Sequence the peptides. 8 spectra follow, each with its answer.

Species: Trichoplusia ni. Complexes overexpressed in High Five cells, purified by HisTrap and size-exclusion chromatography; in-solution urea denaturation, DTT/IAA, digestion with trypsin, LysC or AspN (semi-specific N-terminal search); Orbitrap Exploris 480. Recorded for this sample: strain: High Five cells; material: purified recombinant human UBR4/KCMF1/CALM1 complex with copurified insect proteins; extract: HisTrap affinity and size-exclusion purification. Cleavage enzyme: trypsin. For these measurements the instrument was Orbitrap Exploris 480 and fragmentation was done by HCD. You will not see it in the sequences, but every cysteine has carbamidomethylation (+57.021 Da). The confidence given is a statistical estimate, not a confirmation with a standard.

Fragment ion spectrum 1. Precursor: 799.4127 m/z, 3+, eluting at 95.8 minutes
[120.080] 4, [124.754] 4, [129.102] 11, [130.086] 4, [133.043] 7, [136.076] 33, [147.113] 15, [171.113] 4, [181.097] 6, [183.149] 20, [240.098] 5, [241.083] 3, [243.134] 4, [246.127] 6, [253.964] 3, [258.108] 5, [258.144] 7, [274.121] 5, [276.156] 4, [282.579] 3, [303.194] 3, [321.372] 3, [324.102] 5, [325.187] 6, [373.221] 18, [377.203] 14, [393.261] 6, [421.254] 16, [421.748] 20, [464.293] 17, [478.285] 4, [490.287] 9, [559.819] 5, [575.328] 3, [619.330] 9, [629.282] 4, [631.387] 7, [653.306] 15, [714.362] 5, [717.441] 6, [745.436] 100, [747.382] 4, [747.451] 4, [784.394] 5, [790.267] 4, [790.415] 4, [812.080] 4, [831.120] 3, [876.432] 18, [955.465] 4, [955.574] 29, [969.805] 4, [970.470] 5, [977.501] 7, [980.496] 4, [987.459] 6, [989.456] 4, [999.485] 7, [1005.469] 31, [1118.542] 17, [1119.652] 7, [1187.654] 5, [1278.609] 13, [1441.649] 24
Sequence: AVLHPINPIYCIEEQELTEK
Reliability: 99%
Assignments: 147.11 y1 | 276.16 y2 | 377.20 y3 | 490.29 y4 | 619.33 y5 | 747.38 y6 | 876.43 y7 | 1005.47 y8 | 1118.54 y9 | 1441.65 y11 | 171.11 b2 | 421.25 b4 | 631.39 b6 | 745.44 b7 | 373.22 b7 2+ | 421.75 b8 2+ | 955.57 b9 | 478.29 b9 2+ | 559.82 b10 2+ | 129.10 y1-H2O | 130.09 y1-NH3 | 258.14 y2-H2O | 987.46 y8-H2O | 393.26 a4 | 717.44 a7 | 240.10 int. EQ-H2O | 243.13 int. IE | 246.13 int. CI-CO | 258.11 int. EQ | 274.12 int. CI | 324.10 int. YC | 325.19 int. PIN | 133.04 imm C(cam) | 136.08 imm Y

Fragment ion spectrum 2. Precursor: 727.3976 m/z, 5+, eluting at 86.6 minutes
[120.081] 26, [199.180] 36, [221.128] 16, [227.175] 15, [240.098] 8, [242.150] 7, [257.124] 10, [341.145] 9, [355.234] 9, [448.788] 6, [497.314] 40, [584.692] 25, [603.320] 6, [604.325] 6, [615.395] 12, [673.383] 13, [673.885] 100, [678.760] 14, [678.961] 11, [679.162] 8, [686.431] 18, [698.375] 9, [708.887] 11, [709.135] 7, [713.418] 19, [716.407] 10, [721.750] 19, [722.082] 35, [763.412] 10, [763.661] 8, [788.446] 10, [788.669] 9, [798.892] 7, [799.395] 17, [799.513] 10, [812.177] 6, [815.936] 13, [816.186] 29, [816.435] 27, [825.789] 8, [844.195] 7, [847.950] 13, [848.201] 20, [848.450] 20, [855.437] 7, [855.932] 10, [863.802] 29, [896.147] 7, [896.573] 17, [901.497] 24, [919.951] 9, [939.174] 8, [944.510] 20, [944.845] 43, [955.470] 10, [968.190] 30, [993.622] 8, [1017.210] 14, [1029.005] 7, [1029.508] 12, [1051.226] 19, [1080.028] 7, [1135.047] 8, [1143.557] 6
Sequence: LLQQTFAELNSAFAGQNRRAHSAQPPLAVNRVK
Reliability: 90%
Assignments: 615.40 y5 | 686.43 y6 | 799.51 y7 | 896.57 y8 | 448.79 y8 2+ | 993.62 y9 | 497.31 y9 2+ | 825.79 y23 3+ | 863.80 y24 3+ | 901.50 y25 3+ | 944.51 y26 3+ | 968.19 y27 3+ | 1017.21 y28 3+ | 227.18 b2 | 355.23 b3 | 199.18 a2 | 257.12 int. AGQ | 120.08 imm F | 944.85 y26 3+ M+1

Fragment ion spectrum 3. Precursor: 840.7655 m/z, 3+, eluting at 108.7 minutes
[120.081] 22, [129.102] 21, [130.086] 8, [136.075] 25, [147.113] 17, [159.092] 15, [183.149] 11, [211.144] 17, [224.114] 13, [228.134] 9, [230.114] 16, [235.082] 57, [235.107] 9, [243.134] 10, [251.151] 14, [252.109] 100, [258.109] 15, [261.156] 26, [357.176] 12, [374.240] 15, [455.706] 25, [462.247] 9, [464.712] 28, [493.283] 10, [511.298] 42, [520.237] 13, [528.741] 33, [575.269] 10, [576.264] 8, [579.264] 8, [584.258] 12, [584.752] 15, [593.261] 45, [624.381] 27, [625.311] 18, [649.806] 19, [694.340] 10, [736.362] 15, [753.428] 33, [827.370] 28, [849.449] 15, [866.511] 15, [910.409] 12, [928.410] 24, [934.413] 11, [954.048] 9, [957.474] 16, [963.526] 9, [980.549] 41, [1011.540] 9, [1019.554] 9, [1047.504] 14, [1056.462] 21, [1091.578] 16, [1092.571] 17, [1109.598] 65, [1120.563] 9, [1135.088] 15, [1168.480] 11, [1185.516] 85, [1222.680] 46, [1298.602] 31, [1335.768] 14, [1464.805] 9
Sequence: NHPLYSDTQELIENIEIHLNK
Reliability: 98%
Assignments: 147.11 y1 | 261.16 y2 | 374.24 y3 | 511.30 y4 | 624.38 y5 | 753.43 y6 | 866.51 y7 | 980.55 y8 | 1109.60 y9 | 1222.68 y10 | 1335.77 y11 | 1464.81 y12 | 1135.09 y19 2+ | 252.11 b2 | 462.25 b4 | 625.31 b5 | 827.37 b7 | 928.41 b8 | 464.71 b8 2+ | 528.74 b9 2+ | 1185.52 b10 | 593.26 b10 2+ | 1298.60 b11 | 649.81 b11 2+ | 129.10 y1-H2O | 130.09 y1-NH3 | 963.53 y8-NH3 | 1091.58 y9-H2O | 1092.57 y9-NH3 | 235.08 b2-NH3 | 910.41 b8-H2O | 455.71 b8-H2O 2+ | 1168.48 b10-NH3 | 584.26 b10-H2O 2+ | 584.75 b10-NH3 2+ | 224.11 a2 | 183.15 int. PL-CO | 211.14 int. PL | 228.13 int. NI | 230.11 int. TQ | 243.13 int. EL | 251.15 int. IH | 258.11 int. QE | 357.18 int. IEN | 576.26 int. PLYSD | 136.08 imm Y

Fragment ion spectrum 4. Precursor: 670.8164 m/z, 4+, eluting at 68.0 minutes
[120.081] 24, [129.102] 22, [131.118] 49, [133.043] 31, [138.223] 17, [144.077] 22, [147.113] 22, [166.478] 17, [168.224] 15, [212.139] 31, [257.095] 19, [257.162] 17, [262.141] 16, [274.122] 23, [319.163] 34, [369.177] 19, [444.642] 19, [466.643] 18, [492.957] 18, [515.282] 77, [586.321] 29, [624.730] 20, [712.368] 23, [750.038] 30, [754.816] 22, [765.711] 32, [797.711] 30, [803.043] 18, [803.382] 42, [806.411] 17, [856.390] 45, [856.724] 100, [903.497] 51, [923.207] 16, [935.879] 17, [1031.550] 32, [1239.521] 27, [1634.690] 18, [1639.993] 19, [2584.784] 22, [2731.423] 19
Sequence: ICCYCQRDISVGHQGFLAPVGDK
Reliability: 90%
Assignments: 147.11 y1 | 262.14 y2 | 319.16 y3 | 515.28 y5 | 586.32 y6 | 903.50 y9 | 1031.55 y10 | 803.04 y21 3+ | 856.39 y22 3+ | 274.12 b2 | 129.10 y1-H2O | 369.18 int. PVGD | 120.08 imm F | 133.04 imm C(cam) | 803.38 y21 3+ M+1 | 856.72 y22 3+ M+1

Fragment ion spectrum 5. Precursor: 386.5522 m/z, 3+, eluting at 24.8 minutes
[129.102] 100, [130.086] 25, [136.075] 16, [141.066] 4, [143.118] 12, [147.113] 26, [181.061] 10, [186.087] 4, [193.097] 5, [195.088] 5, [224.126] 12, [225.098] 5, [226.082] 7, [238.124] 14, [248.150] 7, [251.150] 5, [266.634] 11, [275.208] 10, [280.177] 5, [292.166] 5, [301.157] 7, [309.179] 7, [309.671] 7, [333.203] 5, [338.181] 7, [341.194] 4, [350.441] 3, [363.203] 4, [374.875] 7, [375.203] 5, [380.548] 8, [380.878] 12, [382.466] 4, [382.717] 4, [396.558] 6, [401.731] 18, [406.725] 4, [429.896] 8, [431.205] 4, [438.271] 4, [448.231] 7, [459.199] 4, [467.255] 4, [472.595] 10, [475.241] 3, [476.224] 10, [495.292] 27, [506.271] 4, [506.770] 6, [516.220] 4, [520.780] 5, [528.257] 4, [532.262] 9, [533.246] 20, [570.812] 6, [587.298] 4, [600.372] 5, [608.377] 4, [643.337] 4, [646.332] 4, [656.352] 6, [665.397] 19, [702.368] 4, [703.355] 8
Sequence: QNLHGIGYKK
Reliability: 99%
Assignments: 147.11 y1 | 275.21 y2 | 438.27 y3 | 495.29 y4 | 248.15 y4 2+ | 608.38 y5 | 665.40 y6 | 333.20 y6 2+ | 401.73 y7 2+ | 506.27 b9 2+ | 129.10 y1-H2O | 130.09 y1-NH3 | 225.10 b2-H2O | 226.08 b2-NH3 | 338.18 b3-H2O | 475.24 b4-H2O | 476.22 b4-NH3 | 238.12 b4-H2O 2+ | 532.26 b5-H2O | 533.25 b5-NH3 | 266.63 b5-H2O 2+ | 646.33 b6-NH3 | 702.37 b7-H2O | 703.36 b7-NH3 | 380.55 p-H2O 3+ | 380.88 p-NH3 3+ | 195.09 int. HG | 251.15 int. LH | 292.17 int. YK | 136.08 imm Y

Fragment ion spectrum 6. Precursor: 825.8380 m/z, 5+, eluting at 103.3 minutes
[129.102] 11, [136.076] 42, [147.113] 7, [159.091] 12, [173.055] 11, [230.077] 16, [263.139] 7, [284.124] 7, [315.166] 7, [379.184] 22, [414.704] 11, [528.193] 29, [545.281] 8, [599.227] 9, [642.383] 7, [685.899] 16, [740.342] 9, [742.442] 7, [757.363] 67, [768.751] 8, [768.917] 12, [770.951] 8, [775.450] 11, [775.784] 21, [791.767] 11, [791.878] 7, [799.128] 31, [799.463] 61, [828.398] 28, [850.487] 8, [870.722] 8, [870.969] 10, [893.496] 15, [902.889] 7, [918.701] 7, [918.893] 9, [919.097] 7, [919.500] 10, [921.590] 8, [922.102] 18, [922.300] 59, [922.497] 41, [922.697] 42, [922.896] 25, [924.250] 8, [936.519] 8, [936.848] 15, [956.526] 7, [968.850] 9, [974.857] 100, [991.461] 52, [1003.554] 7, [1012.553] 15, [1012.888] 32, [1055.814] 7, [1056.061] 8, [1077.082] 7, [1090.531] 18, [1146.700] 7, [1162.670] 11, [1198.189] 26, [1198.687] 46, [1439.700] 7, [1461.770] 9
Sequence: GLGLRITPLPAGHSLGGTVWRIAAPGEEDIVYAPDFNHK
Reliability: 99%
Assignments: 147.11 y1 | 545.28 y4 | 757.36 y6 | 379.18 y6 2+ | 828.40 y7 | 414.70 y7 2+ | 991.46 y8 | 1090.53 y9 | 921.59 b9 | 1146.70 b12 | 642.38 b13 2+ | 685.90 b14 2+ | 742.44 b15 2+ | 770.95 b16 2+ | 799.46 b17 2+ | 1162.67 b23 2+ | 775.45 b23 3+ | 1198.19 b24 2+ | 799.13 b24 3+ | 850.49 b26 3+ | 893.50 b27 3+ | 936.52 b28 3+ | 1461.77 b29 2+ | 974.86 b29 3+ | 1012.55 b30 3+ | 129.10 y1-H2O | 740.34 y6-NH3 | 263.14 int. VY | 284.12 int. PGE | 315.17 int. SLGG | 528.19 int. PGEED | 136.08 imm Y | 159.09 imm W | 775.78 b23 3+ M+1 | 936.85 b28 3+ M+1 | 1012.89 b30 3+ M+1 | 1198.69 b24 2+ M+1

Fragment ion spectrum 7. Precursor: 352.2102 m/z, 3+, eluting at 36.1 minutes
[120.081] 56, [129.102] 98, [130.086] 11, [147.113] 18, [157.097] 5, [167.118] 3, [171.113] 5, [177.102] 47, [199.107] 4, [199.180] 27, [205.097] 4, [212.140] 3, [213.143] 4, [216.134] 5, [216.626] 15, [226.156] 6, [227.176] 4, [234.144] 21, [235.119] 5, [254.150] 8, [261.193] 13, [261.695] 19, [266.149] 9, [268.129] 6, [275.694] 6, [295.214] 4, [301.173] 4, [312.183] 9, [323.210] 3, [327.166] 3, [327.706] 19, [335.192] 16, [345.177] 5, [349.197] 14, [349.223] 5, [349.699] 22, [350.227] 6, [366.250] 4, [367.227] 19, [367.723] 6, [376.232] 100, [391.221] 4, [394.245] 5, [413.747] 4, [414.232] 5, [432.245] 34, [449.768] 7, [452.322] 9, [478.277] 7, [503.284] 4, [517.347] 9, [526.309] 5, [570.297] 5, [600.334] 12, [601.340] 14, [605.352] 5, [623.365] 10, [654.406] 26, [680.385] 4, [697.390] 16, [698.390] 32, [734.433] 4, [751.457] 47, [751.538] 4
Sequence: VGFPHRLTK
Reliability: 99%
Assignments: 147.11 y1 | 517.35 y4 | 654.41 y5 | 327.71 y5 2+ | 751.46 y6 | 376.23 y6 2+ | 449.77 y7 2+ | 478.28 y8 2+ | 157.10 b2 | 130.09 y1-NH3 | 734.43 y6-NH3 | 367.23 y6-H2O 2+ | 367.72 y6-NH3 2+ | 129.10 a2 | 177.10 int. GF-CO | 205.10 int. GF | 235.12 int. PH | 391.22 int. PHR | 605.35 int. PHRLT | 120.08 imm F

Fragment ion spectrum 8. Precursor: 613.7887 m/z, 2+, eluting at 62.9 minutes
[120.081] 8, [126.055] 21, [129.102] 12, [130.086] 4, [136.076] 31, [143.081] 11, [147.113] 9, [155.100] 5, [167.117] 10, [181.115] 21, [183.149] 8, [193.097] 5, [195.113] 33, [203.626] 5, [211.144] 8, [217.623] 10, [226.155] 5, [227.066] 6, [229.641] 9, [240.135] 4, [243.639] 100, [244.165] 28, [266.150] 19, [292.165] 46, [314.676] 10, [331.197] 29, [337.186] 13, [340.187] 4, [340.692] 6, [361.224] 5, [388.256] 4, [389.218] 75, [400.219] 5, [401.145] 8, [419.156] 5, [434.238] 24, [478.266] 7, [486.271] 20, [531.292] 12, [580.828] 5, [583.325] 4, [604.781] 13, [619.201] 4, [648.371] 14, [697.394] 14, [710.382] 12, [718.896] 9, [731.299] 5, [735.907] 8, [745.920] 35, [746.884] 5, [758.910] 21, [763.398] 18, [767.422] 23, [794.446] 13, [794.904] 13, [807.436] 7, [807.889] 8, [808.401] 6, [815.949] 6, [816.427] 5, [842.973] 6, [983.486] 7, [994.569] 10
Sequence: QDGYDGIFSPK
Reliability: 99%
Assignments: 147.11 y1 | 244.17 y2 | 331.20 y3 | 478.27 y4 | 648.37 y6 | 763.40 y7 | 983.49 y9 | 129.10 y1-H2O | 130.09 y1-NH3 | 226.16 y2-H2O | 227.07 b2-NH3 | 619.20 b6-NH3 | 731.30 b7-H2O | 604.78 p-H2O 2+ | 120.08 imm F | 136.08 imm Y